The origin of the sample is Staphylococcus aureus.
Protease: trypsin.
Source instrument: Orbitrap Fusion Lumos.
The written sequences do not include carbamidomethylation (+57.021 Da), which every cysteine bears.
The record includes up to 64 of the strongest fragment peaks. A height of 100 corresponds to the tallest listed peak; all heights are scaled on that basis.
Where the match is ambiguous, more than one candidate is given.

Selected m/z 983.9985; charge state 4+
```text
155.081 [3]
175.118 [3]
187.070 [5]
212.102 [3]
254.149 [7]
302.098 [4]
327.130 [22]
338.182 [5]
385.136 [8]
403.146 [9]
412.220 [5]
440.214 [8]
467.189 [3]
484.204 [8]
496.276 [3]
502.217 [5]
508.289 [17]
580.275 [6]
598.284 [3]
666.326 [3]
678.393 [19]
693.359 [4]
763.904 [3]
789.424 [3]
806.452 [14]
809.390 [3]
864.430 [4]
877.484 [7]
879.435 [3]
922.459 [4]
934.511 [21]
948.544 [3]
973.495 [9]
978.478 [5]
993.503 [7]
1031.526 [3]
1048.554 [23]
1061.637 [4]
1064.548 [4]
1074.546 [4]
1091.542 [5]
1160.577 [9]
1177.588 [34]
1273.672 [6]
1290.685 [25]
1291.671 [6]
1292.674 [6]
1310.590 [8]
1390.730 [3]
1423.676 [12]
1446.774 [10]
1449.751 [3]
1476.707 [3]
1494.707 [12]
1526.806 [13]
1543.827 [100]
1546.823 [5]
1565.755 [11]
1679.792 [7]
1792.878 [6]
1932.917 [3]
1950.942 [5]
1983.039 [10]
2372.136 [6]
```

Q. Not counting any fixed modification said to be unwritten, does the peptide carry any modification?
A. No, none to report.

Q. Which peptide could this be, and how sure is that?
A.
1. DADTVTVDGVHAELAANIGTPNDLPGVIENGAQGIGLYR 99%

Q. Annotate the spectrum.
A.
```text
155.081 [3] internal PG
175.118 [3] y1
187.070 [5] b2
212.102 [3] internal PN
254.149 [7] internal PGV
302.098 [4] b3
327.130 [22] internal PND
338.182 [5] y2
385.136 [8] b4-H2O
403.146 [9] b4
412.220 [5] unknown
440.214 [8] internal PNDL
467.189 [3] unknown
484.204 [8] b5-H2O
496.276 [3] internal PGVIE
502.217 [5] b5
508.289 [17] y4
580.275 [6] unknown
598.284 [3] unknown
666.326 [3] unknown
678.393 [19] y6
693.359 [4] unknown
763.904 [3] y15-NH3^2+
789.424 [3] y7-NH3
806.452 [14] y7
809.390 [3] unknown
864.430 [4] unknown
877.484 [7] y8
879.435 [3] unknown
922.459 [4] unknown
934.511 [21] y9
948.544 [3] unknown
973.495 [9] unknown
978.478 [5] unknown
993.503 [7] unknown
1031.526 [3] y10-NH3
1048.554 [23] y10
1061.637 [4] unknown
1064.548 [4] unknown
1074.546 [4] unknown
1091.542 [5] unknown
1160.577 [9] y11-NH3
1177.588 [34] y11
1273.672 [6] y12-NH3
1290.685 [25] y12
1291.671 [6] unknown
1292.674 [6] unknown
1310.590 [8] b13
1390.730 [3] unknown
1423.676 [12] b14
1446.774 [10] y14
1449.751 [3] unknown
1476.707 [3] b15-H2O
1494.707 [12] b15
1526.806 [13] y15-NH3
1543.827 [100] y15
1546.823 [5] unknown
1565.755 [11] b16
1679.792 [7] b17
1792.878 [6] b18
1932.917 [3] b20-H2O
1950.942 [5] b20
1983.039 [10] y19
2372.136 [6] b24-H2O
```

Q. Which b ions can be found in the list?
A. b2, b3, b4, b5, b13, b14, b15, b16, b17, b18 and b20.

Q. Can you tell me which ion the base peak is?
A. m/z 1543.827 is due to y15, that is, the last 15 residues (PGVIENGAQGIGLYR), charge 1+.

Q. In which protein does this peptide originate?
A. Phosphoenolpyruvate-protein phosphotransferase (ptsI, P51183), residues 260 to 298; it is shared, with other genes numbering 3.